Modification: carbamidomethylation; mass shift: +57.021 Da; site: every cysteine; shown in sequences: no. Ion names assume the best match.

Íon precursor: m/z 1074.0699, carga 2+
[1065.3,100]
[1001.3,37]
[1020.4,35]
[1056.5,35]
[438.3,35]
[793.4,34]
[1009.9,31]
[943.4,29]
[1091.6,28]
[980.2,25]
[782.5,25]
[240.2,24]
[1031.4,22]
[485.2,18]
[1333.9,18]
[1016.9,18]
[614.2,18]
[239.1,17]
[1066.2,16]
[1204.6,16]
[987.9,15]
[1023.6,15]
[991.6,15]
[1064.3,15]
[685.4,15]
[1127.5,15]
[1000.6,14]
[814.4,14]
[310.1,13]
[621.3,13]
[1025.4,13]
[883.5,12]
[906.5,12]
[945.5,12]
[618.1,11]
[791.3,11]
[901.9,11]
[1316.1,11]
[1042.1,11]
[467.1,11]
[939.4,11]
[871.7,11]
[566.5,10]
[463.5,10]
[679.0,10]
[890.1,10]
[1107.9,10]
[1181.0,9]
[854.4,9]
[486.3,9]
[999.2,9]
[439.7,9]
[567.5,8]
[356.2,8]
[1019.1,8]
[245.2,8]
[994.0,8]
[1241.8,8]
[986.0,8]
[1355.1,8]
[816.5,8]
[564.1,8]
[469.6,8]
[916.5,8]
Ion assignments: 310.1: y2 +YK | 438.3: y3 +K | 566.5: y4 +Q | 793.4: y6 +NL | 906.5: y7 +L | 1020.4: y8 +N | 1091.6: y9 +A | 1204.6: y10 +L | 1333.9: y11 +E | 1009.9: y17++ | 356.2: b3 +KQV | 485.2: b4 +E | 614.2: b5 +E | 685.4: b6 +A | 814.4: b7 +E | 943.4: b8 +E | 1056.5: b9 +L | 1127.5: b10 +A | 564.1: b10++ | 239.1: b2-H2O | 240.2: b2-NH3 | 467.1: b4-H2O | 1001.3: b17++ or y17-H2O++ | 1065.3: p-H2O++
Peptide candidates:
1) KQVEEAEELANLNLQKYK | high
Molecular formula: C94H155N25O32 | Theoretical neutral mass: 2146.1270 Da | Matched intensity: 55% | Bonds covered: 14 of 17 | Taxon: Caenorhabditis elegans | Neutral mass: 2146.125 Da

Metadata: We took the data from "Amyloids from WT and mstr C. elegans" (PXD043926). The sample was obtained from Caenorhabditis elegans. Sample conditions: strain: N2; genotype: wild type; material: whole worms; time: young adult; extract: amyloid enrichment (water-recovered, NaCl-precipitated insoluble fraction). Enzyme: trypsin. Peptides were fragmented with HCD and the spectra were recorded on Orbitrap Fusion Lumos. The fragment scans are low resolution (about ±0.5 m/z).